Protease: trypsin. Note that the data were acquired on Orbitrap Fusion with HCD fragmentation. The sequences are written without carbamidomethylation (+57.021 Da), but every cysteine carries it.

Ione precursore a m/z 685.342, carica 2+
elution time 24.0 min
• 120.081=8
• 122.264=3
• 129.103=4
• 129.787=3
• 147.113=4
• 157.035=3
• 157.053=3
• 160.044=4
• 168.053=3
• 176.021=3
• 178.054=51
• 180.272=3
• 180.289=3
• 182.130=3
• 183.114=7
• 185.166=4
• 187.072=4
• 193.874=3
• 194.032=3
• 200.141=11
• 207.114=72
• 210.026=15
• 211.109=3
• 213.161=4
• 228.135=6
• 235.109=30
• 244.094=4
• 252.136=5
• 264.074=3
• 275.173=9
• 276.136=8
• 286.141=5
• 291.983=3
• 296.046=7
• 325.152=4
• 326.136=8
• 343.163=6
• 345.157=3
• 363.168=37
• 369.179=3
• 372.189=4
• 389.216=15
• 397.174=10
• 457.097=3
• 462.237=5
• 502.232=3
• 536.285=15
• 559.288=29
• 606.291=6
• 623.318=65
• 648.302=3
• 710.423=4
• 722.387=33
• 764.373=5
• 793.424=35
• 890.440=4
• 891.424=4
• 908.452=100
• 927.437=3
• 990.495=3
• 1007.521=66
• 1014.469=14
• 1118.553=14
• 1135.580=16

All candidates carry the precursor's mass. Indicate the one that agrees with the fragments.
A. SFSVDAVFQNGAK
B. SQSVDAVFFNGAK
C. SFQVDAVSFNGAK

SFQVDAVSFNGAK, listed as C. Matching the b and y ions to the spectrum gives 5 for A, 4 for B and 14 for C.

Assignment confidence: firm
Ions assigned:
m/z 120.081: imm F
m/z 129.103: y1-18
m/z 147.113: y1
m/z 187.072: int DA
m/z 200.141: y2-18
m/z 207.114: a2
m/z 228.135: int QV
m/z 235.109: b2
m/z 275.173: y3
m/z 276.136: int FQ
m/z 286.141: int VDA
m/z 343.163: int QVD
m/z 345.157: b3-18
m/z 363.168: b3
m/z 372.189: y4-17
m/z 389.216: y4
m/z 462.237: b4
m/z 536.285: y5
m/z 559.288: y11-18^2
m/z 606.291: y6-17
m/z 623.318: y6
m/z 648.302: b6
m/z 722.387: y7
m/z 793.424: y8
m/z 890.440: y9-18
m/z 891.424: y9-17
m/z 908.452: y9
m/z 990.495: y10-17
m/z 1007.521: y10
m/z 1118.553: y11-17
m/z 1135.580: y11